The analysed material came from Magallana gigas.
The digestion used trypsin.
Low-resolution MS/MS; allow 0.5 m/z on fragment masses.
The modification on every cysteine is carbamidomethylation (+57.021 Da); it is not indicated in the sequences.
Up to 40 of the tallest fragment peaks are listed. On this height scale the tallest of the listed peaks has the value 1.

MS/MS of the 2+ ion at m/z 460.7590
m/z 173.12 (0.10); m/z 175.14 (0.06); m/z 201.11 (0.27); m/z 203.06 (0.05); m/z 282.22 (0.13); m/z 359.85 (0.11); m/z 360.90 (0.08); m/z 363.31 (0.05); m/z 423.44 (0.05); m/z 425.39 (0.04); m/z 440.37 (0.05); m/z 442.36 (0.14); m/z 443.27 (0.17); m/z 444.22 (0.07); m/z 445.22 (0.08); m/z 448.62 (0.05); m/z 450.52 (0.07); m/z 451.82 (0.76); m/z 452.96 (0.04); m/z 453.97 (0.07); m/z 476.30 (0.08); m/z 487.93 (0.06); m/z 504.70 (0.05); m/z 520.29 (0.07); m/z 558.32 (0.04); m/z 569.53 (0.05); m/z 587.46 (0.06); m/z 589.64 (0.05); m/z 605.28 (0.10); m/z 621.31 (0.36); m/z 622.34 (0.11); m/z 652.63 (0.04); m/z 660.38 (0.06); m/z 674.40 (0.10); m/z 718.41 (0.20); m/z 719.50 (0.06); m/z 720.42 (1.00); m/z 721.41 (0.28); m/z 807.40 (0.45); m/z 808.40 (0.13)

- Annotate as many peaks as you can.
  {"y4": 520.29, "y5": 621.31, "y6": 720.42, "y7": 807.40, "b2": 201.11, "b3-H2O": 282.22, "a2": 173.12, "prec-H2O++": 451.82, "y5 isotope": 622.34, "y6 isotope": 721.41, "y7 isotope": 808.40}

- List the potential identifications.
  ISVTELMK (prob. 98%)

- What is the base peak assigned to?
  That's y6 at m/z 720.42, in other words the last 6 residues (VTELMK), charge 1+.

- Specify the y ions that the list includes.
  y4, y5, y6 and y7.

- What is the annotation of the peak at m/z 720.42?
  Peak m/z 720.42 -> y6: the last 6 residues (VTELMK), charge 1+.

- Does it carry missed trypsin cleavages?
  Missed cleavages: none.